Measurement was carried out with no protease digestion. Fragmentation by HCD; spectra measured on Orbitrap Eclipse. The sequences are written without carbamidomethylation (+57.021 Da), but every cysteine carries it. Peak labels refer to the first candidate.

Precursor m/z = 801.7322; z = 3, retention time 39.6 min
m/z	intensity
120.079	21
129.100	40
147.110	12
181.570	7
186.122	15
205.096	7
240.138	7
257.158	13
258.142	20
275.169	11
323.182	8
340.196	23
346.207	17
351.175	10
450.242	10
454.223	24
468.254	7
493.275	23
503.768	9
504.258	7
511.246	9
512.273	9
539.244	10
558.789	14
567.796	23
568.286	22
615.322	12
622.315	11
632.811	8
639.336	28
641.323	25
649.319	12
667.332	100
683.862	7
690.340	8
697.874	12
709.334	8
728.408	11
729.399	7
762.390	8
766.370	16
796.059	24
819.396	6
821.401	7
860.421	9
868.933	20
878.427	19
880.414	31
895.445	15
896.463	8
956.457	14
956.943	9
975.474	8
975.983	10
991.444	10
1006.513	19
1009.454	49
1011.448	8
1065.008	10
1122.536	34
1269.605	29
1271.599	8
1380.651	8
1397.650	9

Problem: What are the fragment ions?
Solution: 147.11 = y1 +K; 275.17 = y2 +Q; 346.21 = y3 +A; 493.28 = y4 +F; 622.32 = y5 +E; 766.37 = y7 +GS; 880.41 = y8 +N; 1009.45 = y9 +E; 1122.54 = y10 +I; 1269.61 = y11 +F; 1397.65 = y12 +Q; 868.93 = y16^2+; 975.47 = y19^2+ +GGV; 186.12 = b2 +KG; 454.22 = b4 +MH; 511.25 = b5 +G; 667.33 = b7 +GV; 821.40 = b9 +PG; 878.43 = b10 +G; 1006.51 = b11 +K; 503.77 = b11^2+; 567.80 = b12^2+ +Q; 641.32 = b13^2+ +F; 697.87 = b14^2+ +I; 762.39 = b15^2+ +E; 1065.01 = b21^2+; 129.10 = y1-H2O; 257.16 = y2-H2O; 258.14 = y2-NH3; 991.44 = y9-H2O; 1380.65 = y12-NH3; 690.34 = y12-H2O^2+; 649.32 = b7-H2O; 860.42 = b10-H2O; 558.79 = b12-H2O^2+; 632.81 = b13-NH3^2+; 639.34 = a7; 796.06 = parent-NH3^3+; 340.20 = int. PGGK; 351.18 = int. HGGV; 468.25 = int. PGGKQ; 615.32 = int. PGGKQF; 120.08 = imm. F; 975.98 = y19^2+ M+1

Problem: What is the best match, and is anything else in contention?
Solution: KGMHGGVPGGKQFIENGSEFAQK (0.99)

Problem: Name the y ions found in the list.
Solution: y1, y2, y3, y4, y5, y7, y8, y9, y10, y11, y12, y16 and y19.

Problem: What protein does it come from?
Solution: Extracellular glycoprotein lacritin (LACRT, Q9GZZ8), residues 104 to 126.

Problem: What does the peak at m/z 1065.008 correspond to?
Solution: m/z 1065.008: b21^2+, the first 21 residues (KGMHGGVPGGKQFIENGSEFA), charge 2+.